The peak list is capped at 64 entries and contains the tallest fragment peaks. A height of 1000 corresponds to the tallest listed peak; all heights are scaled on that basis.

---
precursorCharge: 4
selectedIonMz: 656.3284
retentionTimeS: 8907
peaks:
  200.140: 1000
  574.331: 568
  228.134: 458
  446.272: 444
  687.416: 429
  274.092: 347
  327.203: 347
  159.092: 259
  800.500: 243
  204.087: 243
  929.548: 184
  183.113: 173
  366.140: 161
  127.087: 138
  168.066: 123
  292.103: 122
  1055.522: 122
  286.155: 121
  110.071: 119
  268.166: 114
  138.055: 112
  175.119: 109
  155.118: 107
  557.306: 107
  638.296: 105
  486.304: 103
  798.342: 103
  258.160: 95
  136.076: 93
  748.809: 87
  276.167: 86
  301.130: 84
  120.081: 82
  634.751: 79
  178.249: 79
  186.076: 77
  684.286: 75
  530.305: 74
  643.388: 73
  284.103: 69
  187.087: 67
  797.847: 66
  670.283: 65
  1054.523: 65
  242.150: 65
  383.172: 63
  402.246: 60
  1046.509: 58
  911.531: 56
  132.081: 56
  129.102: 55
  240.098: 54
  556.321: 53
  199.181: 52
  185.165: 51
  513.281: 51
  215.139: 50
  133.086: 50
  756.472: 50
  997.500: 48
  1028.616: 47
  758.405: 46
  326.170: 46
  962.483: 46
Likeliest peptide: NLVWNAGALHYSDEVEIIQGLTR with an aluminium ion in place of three protons (+23.958 Da); the site is not settled - 0.90
Species: Homo sapiens | Precursor neutral mass: 2621.284 Da
Assigned peaks:
110.071,imm(H)
136.076,imm(Y)
159.092,imm(W)
175.119,y1
200.140,a2
215.139,int. LT
228.134,b2
242.150,int. IQ
258.160,int. VW-28
276.167,y2
286.155,int. VW
301.130,int. WN
327.203,b3
446.272,y4
513.281,b4
556.321,y5-18
557.306,y5-17
574.331,y5
687.416,y6
797.847,b14(2+)
798.342,b14(2+) isotope
800.500,y7
911.531,y8-18
929.548,y8
1028.616,y9
1046.509,y19-18(2+)
1055.522,y19(2+)

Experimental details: Species: Homo sapiens. For digestion, trypsin was used. Fragment spectra were generated by HCD and measured on Orbitrap Fusion Lumos.